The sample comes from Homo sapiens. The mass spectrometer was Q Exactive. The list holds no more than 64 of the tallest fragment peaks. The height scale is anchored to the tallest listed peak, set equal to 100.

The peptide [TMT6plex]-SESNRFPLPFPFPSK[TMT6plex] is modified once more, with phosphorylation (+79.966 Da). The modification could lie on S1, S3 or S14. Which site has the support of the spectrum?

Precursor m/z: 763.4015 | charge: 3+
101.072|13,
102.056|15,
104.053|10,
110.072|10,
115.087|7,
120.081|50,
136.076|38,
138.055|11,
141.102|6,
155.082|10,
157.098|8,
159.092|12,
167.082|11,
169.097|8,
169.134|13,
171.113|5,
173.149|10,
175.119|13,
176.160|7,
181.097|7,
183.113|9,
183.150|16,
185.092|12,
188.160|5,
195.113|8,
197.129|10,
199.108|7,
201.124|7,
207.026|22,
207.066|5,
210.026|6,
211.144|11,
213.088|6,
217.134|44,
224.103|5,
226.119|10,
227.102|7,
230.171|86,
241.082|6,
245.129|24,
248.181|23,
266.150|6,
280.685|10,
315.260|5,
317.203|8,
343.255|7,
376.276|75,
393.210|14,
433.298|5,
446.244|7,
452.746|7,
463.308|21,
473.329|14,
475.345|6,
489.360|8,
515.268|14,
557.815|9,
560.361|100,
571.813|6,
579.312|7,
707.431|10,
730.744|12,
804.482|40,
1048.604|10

Site: S3. Peptide: [TMT6plex]-SES[Phospho]NRFPLPFPFPSK[TMT6plex]. Supporting ion data: b1 at 317.203 and b2 at 446.244. Fit: S3, not S1. A fit to y2 at 463.308, y3 at 560.361 and y5 at 804.482 is obtained with S3 and not with S14.

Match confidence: 99%
Annotation: immonium E 102.056, immonium F 120.081, tag ion 230.171, y3²⁺ 280.685, b1 317.203, y1 376.276, b5-H3PO4²⁺ 393.210, b2 446.244, y2 463.308, b3-H3PO4 515.268, y3 560.361, b8-H3PO4²⁺ 571.813, y4 707.431, precursor-H3PO4³⁺ 730.744, y5 804.482, y7 1048.604